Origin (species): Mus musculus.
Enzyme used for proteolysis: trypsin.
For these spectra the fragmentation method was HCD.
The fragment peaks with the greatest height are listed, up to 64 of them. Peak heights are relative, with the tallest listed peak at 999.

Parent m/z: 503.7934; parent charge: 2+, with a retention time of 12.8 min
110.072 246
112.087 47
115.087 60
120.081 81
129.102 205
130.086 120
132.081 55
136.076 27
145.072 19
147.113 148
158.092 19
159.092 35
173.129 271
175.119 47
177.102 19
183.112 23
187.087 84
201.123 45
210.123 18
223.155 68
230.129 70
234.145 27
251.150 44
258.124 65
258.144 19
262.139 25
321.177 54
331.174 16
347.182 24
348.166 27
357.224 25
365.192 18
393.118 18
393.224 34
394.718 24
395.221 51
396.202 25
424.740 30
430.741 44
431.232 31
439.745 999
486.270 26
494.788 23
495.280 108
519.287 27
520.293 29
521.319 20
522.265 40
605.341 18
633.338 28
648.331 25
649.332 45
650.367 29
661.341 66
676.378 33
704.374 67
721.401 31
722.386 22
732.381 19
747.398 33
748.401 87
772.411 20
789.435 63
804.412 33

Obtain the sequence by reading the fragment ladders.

Converting the precursor at m/z 503.7934 (2+) to neutral mass gives 1005.572 Da.

y-ion series, C-terminus onward, starting at 19.018 (water plus a proton):
y1 147.113: +128.095 = K
y 521.319: +374.206 = a gap that this step does not resolve
y 650.367: +129.048 = E
Intact peptide (MH+) less the final y ion: 356.21 = a gap that this step does not resolve

b series, N-terminal end first, starting from the mass of a proton (1.007):
b2 201.123: +200.116 = a gap that fits L/I + S, or T + V (order open)
b3 357.224: +156.101 = R
b4 486.270: +129.046 = E
b5 633.338: +147.068 = F
b6 704.374: +71.036 = A
From: last b ion; to: whole peptide (MH+ - H2O); difference: 284.19 = a gap that fits K + R (order open)

Given the precursor mass, the b ion at 704.374 and the y ion at 147.113 break bonds that are 156.10 apart: R

These steps get as far as [200.116 Da]REFARK, leaving the gaps open.

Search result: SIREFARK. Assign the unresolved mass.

200.116 = SI (calculated 200.116)
Peptide mass: 1005.572 Da (calculated).

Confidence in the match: 0.99
Peak assignments:
  173.129 a2
  129.102 y1-H2O
  147.113 y1
  130.086 y1-NH3
  495.280 precursor-NH3^2
  120.081 F immonium
  704.374 b6
  789.435 y6-NH3
  395.221 y6-NH3^2
  112.087 R-NH3 immonium
  201.123 b2
  430.741 b7^2
  676.378 a6
  650.367 y5
  633.338 b5
  486.270 b4
  357.224 b3
  183.112 b2-H2O
  494.788 precursor-H2O^2
  521.319 y4
  605.341 a5